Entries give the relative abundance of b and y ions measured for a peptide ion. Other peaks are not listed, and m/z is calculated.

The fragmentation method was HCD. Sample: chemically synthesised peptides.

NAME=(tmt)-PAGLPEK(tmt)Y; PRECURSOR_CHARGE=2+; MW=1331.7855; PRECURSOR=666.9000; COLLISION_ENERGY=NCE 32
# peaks
327.223;1 "b1"
398.260;19 "b2"
455.282;31 "b3"
539.339;21 "y2"
568.366;66 "b4"
576.363;20 "b7^2"
665.418;2 "b5"
668.382;4 "y3"
765.434;100 "y4"
794.461;11 "b6"
878.518;7 "y5"
935.540;19 "y6"
1006.577;9 "y7"

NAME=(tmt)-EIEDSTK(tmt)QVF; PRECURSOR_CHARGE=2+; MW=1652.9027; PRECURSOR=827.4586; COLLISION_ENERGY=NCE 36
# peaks
166.086;7 "y1"
359.213;71 "b1"
472.297;31 "b2"
601.339;28 "b3"
631.356;44 "b7^2"
695.385;91 "b8^2"
716.366;100 "b4"
744.919;45 "b9^2"
750.471;13 "y4"
803.398;33 "b5"
851.519;21 "y5"
904.446;25 "b6"
938.551;47 "y6"
1053.578;21 "y7"
1182.620;26 "y8"
1295.704;23 "y9"

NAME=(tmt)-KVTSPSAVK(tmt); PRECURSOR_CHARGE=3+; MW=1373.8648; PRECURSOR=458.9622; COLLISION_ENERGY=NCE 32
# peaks
365.737;57 "y5^2"
376.276;100 "y1"
409.253;4 "y6^2"
457.334;53 "b2"
459.777;4 "y7^2"
475.344;71 "y2"
546.381;53 "y3"
558.381;34 "b3"
633.413;62 "y4"
645.413;63 "b4"
730.466;32 "y5"
817.498;4 "y6"

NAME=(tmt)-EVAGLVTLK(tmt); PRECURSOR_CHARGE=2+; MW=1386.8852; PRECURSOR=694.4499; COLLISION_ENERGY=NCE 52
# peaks
359.213;100 "b1"
376.276;19 "y1"
430.294;18 "y6^2"
458.281;28 "b2"
489.360;6 "y2"
529.318;21 "b3"
586.340;39 "b4"
590.407;4 "y3"
689.476;1 "y4"
699.424;9 "b5"
798.492;2 "b6"

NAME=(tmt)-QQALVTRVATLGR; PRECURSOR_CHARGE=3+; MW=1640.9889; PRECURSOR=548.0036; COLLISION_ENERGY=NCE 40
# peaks
175.119;100 "y1"
232.140;12 "y2"
345.224;9 "y3"
358.229;28 "b1"
386.743;6 "y7^2"
446.272;19 "y4"
486.287;62 "b2"
486.801;3 "y9^2"
513.817;25 "b7^2"
517.309;50 "y5"
543.343;6 "y10^2"
557.324;97 "b3"
563.351;6 "b8^2"
578.862;12 "y11^2"
598.869;16 "b9^2"
616.378;59 "y6"
642.891;28 "y12^2"
649.393;34 "b10^2"
670.409;91 "b4"
705.935;9 "b11^2"
734.446;28 "b12^2"
769.477;28 "b5"
870.525;9 "b6"
1026.626;3 "b7"
1284.775;3 "y12"

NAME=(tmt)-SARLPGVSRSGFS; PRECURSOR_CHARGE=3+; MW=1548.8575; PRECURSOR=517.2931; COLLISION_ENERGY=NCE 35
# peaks
106.050;23 "y1"
253.118;10 "y2"
272.674;100 "b3^2"
317.202;9 "b1"
329.216;11 "b4^2"
388.239;13 "b2"
406.253;6 "b6^2"
447.227;44 "y9^2"
455.787;11 "b7^2"
499.303;16 "b8^2"
544.340;6 "b3"
553.273;4 "y5"
577.354;3 "b9^2"
617.339;7 "y12^2"
640.305;17 "y6"
739.373;11 "y7"
796.395;31 "y8"
893.448;51 "y9"
1006.532;10 "y10"

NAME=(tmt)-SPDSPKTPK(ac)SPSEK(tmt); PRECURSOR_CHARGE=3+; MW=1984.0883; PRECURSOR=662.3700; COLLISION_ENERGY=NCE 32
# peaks
345.205;28 "y4^2"
376.276;15 "y1"
388.721;5 "y5^2"
421.234;3 "b6^2"
471.758;13 "b7^2"
505.318;7 "y2"
522.300;40 "y7^2"
529.282;4 "b3"
572.824;5 "y8^2"
592.350;14 "y3"
605.337;22 "b9^2"
616.314;4 "b4"
648.854;25 "b10^2"
689.403;100 "y4"
776.435;55 "y5"
841.462;5 "b6"
942.509;16 "b7"
946.541;6 "y6"
1043.593;23 "y7"
1296.700;6 "b10"

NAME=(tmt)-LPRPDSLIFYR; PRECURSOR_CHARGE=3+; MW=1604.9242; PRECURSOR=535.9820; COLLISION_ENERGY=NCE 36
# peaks
175.119;44 "y1"
298.708;30 "b3^2"
299.671;1 "y4^2"
338.182;6 "y2"
343.254;38 "b1"
347.234;2 "b4^2"
404.748;100 "b5^2"
448.264;11 "b6^2"
485.251;22 "y3"
504.806;24 "b7^2"
505.769;3 "y8^2"
561.348;45 "b8^2"
598.335;27 "y4"
632.346;20 "y10^2"
634.882;40 "b9^2"
711.419;12 "y5"
716.414;11 "b10^2"
798.451;63 "y6"
808.488;2 "b5"
913.478;10 "y7"
1008.604;5 "b7"
1010.531;31 "y8"
1121.688;5 "b8"
1268.756;3 "b9"

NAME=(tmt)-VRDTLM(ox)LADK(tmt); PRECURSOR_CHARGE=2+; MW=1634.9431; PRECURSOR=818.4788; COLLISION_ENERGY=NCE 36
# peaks
329.239;6 "b1"
376.276;100 "y1"
485.340;11 "b2"
491.303;11 "y2"
562.340;8 "y3"
600.367;16 "b3"
630.845;4 "b9^2"
675.424;8 "y4"
701.414;4 "b4"
814.498;3 "b5"
961.534;2 "b6"
1036.591;2 "y7"
1145.655;2 "b8"
1260.682;15 "b9"

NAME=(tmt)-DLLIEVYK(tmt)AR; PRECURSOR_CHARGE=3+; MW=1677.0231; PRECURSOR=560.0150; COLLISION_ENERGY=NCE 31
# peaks
175.119;32 "y1"
246.156;4 "y2"
302.211;2 "y3^2"
345.197;17 "b1"
383.742;6 "y4^2"
433.276;100 "y5^2"
458.281;12 "b2"
497.798;5 "y6^2"
571.365;32 "b3"
603.414;3 "y3"
610.882;10 "y8^2"
667.424;25 "y9^2"
684.449;22 "b4"
716.944;24 "b8^2"
752.463;32 "b9^2"
766.477;7 "y4"
813.492;50 "b5"
865.546;4 "y5"
912.560;9 "b6"
994.588;6 "y6"
1075.624;2 "b7"

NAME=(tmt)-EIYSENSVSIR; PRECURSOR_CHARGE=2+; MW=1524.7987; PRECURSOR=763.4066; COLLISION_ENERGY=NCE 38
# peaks
175.119;60 "y1"
288.203;8 "y2"
359.213;100 "b1"
375.235;10 "y3"
472.297;44 "b2"
474.303;7 "y4"
561.336;8 "y5"
635.360;33 "b3"
675.378;26 "y6"
722.392;21 "b4"
804.421;7 "y7"
851.435;32 "b5"
891.453;23 "y8"
965.478;19 "b6"
1052.510;25 "b7"
1054.516;31 "y9"
1151.578;7 "b8"
1167.600;34 "y10"
1238.610;8 "b9"

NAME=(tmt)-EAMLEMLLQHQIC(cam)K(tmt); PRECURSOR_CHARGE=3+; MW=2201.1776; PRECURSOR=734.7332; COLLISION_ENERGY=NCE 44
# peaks
268.657;3 "y2^2"
359.213;16 "b1"
376.276;24 "y1"
430.250;17 "b2"
536.306;43 "y2"
561.290;39 "b3"
649.390;41 "y3"
674.374;34 "b4"
777.449;25 "y4"
803.417;100 "b5"
914.508;11 "y5"
934.458;60 "b6"
1047.542;29 "b7"
1160.626;8 "b8"
1288.684;4 "b9"

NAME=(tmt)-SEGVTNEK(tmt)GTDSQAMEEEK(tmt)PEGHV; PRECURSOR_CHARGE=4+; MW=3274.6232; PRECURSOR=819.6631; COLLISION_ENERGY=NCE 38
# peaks
255.145;21 "y2"
312.167;18 "y3"
448.264;5 "y6^2"
538.262;35 "y5"
652.367;29 "b8^2"
680.877;10 "b9^2"
703.382;19 "b5"
731.401;16 "b10^2"
788.915;51 "b11^2"
820.409;100 "y18^3"
832.431;18 "b12^2"
895.520;11 "y6"
896.460;32 "b13^2"
913.463;31 "b19^3"
931.978;33 "b14^2"
946.468;7 "b7"
997.499;10 "b15^2"
1007.836;12 "b22^3"
1024.562;9 "y7"
1062.020;5 "b16^2"
1126.541;9 "b17^2"
1153.605;9 "y8"
1191.063;7 "b18^2"
1282.648;10 "y9"
1484.725;9 "y11"